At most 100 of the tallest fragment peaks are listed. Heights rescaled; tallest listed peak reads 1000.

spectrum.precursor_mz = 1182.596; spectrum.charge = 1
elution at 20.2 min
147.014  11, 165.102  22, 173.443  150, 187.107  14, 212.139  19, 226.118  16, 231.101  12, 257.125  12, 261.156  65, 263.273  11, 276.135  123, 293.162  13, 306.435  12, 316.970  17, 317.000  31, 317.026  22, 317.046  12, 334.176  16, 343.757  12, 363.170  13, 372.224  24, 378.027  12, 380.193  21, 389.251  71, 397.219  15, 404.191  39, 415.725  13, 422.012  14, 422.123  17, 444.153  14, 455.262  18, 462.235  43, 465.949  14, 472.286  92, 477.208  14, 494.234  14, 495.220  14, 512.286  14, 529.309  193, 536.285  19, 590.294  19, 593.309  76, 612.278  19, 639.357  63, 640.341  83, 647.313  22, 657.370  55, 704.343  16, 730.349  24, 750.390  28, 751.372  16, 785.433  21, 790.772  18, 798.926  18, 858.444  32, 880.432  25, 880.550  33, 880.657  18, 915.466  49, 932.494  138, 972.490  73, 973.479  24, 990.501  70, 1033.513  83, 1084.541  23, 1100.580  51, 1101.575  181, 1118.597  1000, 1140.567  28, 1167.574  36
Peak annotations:
187.107	b2
261.156	y2
334.176	b3
389.251	y3
462.235	b4
472.286	y4-CH4SO
529.309	y5-CH4SO
536.285	y4
590.294	b5
593.309	y5
647.313	b6
657.370	y6-CH4SO
704.343	y6-NH3
730.349	b7-CH4SO
858.444	b8-CH4SO
932.494	y8-CH4SO
972.490	b9-CH4SO
1118.597	p-CH4SO
Ranked matches: {"SVFQQGM(ox)KNK": "strong"}
Elemental formula: C50H83N15O16S; Explained intensity: 54%; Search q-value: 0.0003; Measured neutral mass: 1181.589 Da; Order not fixed by the main ion series: S1-V2, N9-K10

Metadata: The sample comes from Homo sapiens. No protease was added before measurement. Spectra were acquired on Orbitrap Fusion.